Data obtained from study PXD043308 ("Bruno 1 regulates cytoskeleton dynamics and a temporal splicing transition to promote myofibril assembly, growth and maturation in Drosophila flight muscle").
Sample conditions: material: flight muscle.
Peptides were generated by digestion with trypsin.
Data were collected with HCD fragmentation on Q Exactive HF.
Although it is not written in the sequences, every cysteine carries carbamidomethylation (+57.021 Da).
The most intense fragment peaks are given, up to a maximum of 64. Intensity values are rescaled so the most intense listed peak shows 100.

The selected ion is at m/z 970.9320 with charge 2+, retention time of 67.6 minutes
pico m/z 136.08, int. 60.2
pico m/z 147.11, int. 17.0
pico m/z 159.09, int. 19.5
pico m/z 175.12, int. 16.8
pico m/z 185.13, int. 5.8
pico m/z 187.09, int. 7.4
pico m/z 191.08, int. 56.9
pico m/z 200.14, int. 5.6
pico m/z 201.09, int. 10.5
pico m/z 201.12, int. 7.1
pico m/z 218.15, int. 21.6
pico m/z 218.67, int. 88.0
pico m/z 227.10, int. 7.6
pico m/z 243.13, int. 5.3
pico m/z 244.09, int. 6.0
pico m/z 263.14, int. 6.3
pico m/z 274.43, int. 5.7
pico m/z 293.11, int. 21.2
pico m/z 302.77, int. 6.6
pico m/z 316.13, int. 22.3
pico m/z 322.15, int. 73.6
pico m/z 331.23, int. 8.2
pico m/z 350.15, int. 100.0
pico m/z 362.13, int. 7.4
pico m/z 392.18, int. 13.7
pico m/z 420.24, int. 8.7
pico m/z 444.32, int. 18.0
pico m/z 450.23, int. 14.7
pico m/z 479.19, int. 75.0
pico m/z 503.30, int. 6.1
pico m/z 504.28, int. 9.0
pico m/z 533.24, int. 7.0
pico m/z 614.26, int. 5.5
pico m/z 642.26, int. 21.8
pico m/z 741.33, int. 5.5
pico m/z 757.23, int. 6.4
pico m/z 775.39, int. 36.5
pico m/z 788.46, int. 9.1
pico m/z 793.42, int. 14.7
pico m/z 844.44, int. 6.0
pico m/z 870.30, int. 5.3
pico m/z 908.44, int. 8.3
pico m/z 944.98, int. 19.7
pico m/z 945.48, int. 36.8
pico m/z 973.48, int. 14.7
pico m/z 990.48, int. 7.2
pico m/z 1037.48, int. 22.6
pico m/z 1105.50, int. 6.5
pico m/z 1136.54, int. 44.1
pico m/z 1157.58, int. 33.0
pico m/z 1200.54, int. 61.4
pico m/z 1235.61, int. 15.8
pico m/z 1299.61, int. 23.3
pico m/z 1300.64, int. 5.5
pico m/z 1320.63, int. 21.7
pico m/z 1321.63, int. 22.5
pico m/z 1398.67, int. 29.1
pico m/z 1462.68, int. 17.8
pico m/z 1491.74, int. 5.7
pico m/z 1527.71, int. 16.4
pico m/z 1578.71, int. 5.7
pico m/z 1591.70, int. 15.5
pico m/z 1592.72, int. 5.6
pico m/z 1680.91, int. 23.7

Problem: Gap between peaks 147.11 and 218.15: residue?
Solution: That is a gap of 71.04, so it matches alanine (A) (residue mass 71.04).

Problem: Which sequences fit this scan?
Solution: {"YWEYVYEDSM[Oxidation]DLIAK": "near certain, 99%"}

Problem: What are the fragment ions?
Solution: imm Y (136.08), y1 (147.11), imm W (159.09), int(IA) (185.13), y2-18 (200.14), y2-17 (201.12), y2 (218.15), int(YV) (263.14), int(EY) (293.11), int(WE) (316.13), a2 (322.15), y3 (331.23), b2 (350.15), int(EYV) (392.18), y4 (444.32), b3 (479.19), a4 (614.26), b4 (642.26), b5 (741.33), y7-18 (775.39), y7 (793.42), y8-64 (844.44), y8 (908.44), y9-64 (973.48), y9 (1037.48), y10-64 (1136.54), y10 (1200.54), y11-64 (1235.61), y11 (1299.61), y12-64 (1398.67), y12 (1462.68), y13 (1591.70)